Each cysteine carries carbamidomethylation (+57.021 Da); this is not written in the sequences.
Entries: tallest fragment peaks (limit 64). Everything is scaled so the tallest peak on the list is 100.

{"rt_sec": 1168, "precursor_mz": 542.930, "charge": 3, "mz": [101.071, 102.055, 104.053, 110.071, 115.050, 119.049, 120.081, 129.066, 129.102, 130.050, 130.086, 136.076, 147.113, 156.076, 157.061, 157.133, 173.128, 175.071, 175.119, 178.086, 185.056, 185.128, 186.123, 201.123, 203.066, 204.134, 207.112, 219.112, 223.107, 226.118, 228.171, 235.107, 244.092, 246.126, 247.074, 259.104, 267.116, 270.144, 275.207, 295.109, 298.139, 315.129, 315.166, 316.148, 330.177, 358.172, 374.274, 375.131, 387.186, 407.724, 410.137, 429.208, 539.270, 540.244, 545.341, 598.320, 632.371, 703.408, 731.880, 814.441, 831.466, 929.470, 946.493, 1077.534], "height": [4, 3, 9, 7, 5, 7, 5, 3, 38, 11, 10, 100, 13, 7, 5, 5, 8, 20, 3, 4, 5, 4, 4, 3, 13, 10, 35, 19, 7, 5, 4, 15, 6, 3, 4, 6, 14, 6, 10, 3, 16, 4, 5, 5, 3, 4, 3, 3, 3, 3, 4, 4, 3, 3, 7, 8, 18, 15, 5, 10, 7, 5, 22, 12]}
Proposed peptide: N[Deamidated]SIAYMDQASGNVKK [almost certain, 99%]
PTMs: deamidation on N1
Calculated monoisotopic mass: 1625.7719 Da
Backbone bonds with an ion: 12 of 14
Organism: Homo sapiens
Residues whose order the peaks leave open: N1-S2, G11-N12
Ion assignments:
101.071	immonium Q
104.053	immonium M
129.102	y1-18
130.086	y1-17
136.076	immonium Y
147.113	y1
157.133	internal IA-28
173.128	internal SI-28
175.071	a2
185.056	b2-18
185.128	internal IA
201.123	internal SI
203.066	b2
207.112	internal AY-28
228.171	internal VK
235.107	internal AY
244.092	internal DQ
247.074	internal MD
259.104	internal SGN
267.116	internal YM-28
275.207	y2
295.109	internal YM
298.139	b3-18
315.129	internal DQA
316.148	b3
358.172	internal SGNV
374.274	y3
375.131	internal MDQ
387.186	b4
407.724	y8-17(2+)
410.137	internal YMD
539.270	y10(2+)
545.341	y5
632.371	y6
703.408	y7
814.441	y8-17
831.466	y8
929.470	y9-17
946.493	y9
1077.534	y10

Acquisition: The biological material was derived from Homo sapiens. Conditions of this sample: strain: normal human dermal fibroblasts (primary); material: cell culture supernatant (secreted proteins); treatment: untreated control; method: label-free DDA, Q Exactive. Protein digestion was performed with trypsin. For these spectra the fragmentation method was HCD.